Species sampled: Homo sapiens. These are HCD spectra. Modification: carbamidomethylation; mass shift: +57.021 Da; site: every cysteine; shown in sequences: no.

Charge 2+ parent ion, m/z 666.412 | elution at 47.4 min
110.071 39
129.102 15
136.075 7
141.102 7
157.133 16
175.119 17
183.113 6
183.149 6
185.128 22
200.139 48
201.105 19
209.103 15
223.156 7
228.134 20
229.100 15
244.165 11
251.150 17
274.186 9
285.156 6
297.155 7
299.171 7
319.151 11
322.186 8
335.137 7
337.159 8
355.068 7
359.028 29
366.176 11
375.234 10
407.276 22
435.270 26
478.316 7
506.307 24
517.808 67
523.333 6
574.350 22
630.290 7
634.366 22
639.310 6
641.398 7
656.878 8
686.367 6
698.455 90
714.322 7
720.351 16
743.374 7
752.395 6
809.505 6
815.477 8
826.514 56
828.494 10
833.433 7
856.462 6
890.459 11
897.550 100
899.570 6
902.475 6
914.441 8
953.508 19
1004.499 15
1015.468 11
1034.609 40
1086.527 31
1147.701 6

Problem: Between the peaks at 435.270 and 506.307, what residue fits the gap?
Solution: Subtraction gives 71.037, which matches the residue mass of alanine (A) (71.037).

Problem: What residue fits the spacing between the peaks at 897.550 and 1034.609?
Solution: A gap of 137.059 fits histidine (H), residue mass 137.059.

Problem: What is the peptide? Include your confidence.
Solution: ALLHAQPIISIR
Conf.: high

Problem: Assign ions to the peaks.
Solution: H immonium 110.07, a2 157.13, y1 175.12, b2 185.13, int HA 209.10, int LH-CO 223.16, int LH 251.15, int AQP 297.16, int LHA 322.19, int HAQ 337.16, y3 375.23, a4 407.28, b4 435.27, a5 478.32, b5 506.31, y9++ 517.81, y10++ 574.35, b6 634.37, y6 698.46, y7 826.51, y8 897.55, y9 1034.61, y10 1147.70